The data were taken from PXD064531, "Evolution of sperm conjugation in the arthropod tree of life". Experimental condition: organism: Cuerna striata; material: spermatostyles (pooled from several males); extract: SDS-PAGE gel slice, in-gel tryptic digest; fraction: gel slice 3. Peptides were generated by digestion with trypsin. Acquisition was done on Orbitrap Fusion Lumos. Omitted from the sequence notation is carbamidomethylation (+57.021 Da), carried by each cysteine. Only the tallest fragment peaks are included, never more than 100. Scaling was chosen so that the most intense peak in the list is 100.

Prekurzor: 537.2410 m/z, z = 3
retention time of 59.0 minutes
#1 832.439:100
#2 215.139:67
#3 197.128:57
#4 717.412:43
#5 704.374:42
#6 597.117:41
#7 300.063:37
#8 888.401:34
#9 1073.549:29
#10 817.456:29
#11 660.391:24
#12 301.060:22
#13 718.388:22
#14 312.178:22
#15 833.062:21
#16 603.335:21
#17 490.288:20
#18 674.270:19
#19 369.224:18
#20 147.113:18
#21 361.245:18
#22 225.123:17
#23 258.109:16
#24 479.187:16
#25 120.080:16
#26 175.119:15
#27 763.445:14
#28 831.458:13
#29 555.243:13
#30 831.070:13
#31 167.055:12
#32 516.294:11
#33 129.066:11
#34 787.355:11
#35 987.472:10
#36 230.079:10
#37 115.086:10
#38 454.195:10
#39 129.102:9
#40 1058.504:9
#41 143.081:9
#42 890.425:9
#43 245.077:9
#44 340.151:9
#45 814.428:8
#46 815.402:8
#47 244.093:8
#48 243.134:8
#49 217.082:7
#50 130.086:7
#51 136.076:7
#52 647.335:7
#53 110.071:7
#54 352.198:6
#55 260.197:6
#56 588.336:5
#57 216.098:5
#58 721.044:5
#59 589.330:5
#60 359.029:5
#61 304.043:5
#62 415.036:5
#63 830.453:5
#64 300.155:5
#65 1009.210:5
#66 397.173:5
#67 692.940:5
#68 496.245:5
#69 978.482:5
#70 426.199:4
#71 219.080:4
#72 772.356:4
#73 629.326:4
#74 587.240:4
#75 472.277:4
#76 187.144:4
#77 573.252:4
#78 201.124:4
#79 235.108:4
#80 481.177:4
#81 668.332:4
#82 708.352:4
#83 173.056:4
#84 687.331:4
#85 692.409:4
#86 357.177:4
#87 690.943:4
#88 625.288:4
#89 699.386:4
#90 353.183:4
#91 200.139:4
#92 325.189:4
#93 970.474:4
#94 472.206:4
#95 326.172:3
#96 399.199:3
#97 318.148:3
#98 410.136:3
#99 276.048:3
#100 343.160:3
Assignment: AADFM[Oxidation]AVTLSCDHR
Estimated confidence: 90%
Next best: none in contention
Modified residues: oxidation on M5
Theoretical neutral mass: 1608.7025 Da
Precursor error: -0.8 ppm
Share of listed intensity explained: 15%
Cleavages seen: 10 of 13
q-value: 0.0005
Source protein: Acetyltransferase component of pyruvate dehydrogenase complex (g.26865, A0A1B6FFH6)
Location: 484-497
Neutral mass: 1608.701 Da
Residues whose order the peaks leave open: F4-M5, C11-D12
Peak assignments: 175.119 [y(1)], 312.178 [y(2)], 587.240 [y(4)], 674.270 [y(5)], 787.355 [y(6)], 888.401 [y(7)], 987.472 [y(8)], 1058.504 [y(9)], 143.081 [b(2)], 258.109 [b(3)], 115.086 [a(2)], 110.071 [immonium H], 120.080 [immonium F]